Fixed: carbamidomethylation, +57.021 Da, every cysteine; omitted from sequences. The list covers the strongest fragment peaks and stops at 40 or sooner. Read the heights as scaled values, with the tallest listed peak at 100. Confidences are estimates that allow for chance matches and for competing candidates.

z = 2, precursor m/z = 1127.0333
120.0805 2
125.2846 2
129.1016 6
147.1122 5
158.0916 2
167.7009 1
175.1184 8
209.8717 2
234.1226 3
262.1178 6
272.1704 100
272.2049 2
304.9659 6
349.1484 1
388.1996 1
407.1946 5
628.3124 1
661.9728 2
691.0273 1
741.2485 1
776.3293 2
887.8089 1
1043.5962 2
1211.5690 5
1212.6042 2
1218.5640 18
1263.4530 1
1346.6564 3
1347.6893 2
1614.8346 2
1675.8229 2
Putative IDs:
- NFSQTSELKPQQEESIMEK, fairly confident
Elemental formula: C95H153N25O36S
Monoisotopic mass: 2252.0631 Da
Precursor mass error: -4.9 ppm
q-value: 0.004
From protein: Nesprin-2 (Syne2, Q6ZWQ0)
Protein's organism: Mus musculus
Observed mass: 2252.052 Da
Fragment annotation:
120.0805 2 imm(F)
125.2846 2 ?
129.1016 6 y1-H2O
147.1122 5 y1
158.0916 2 ?
167.7009 1 ?
175.1184 8 ?
209.8717 2 ?
234.1226 3 a2
262.1178 6 b2
272.1704 100 ?
272.2049 2 ?
304.9659 6 ?
349.1484 1 b3
388.1996 1 ?
407.1946 5 y3
628.3124 1 ?
661.9728 2 ?
691.0273 1 ?
741.2485 1 ?
776.3293 2 ?
887.8089 1 ?
1043.5962 2 ?
1211.5690 5 ?
1212.6042 2 ?
1218.5640 18 y10
1263.4530 1 ?
1346.6564 3 y11
1347.6893 2 ?
1614.8346 2 ?
1675.8229 2 y14

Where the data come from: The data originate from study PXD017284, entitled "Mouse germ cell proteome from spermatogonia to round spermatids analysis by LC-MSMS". Source organism: Mus musculus. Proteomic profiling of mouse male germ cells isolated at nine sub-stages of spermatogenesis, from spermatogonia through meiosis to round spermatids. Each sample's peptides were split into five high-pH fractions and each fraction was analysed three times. Conditions of this sample: material: male germ cells; fraction: fraction 1. The protease used was trypsin. Run on Q Exactive HF, fragmented with HCD.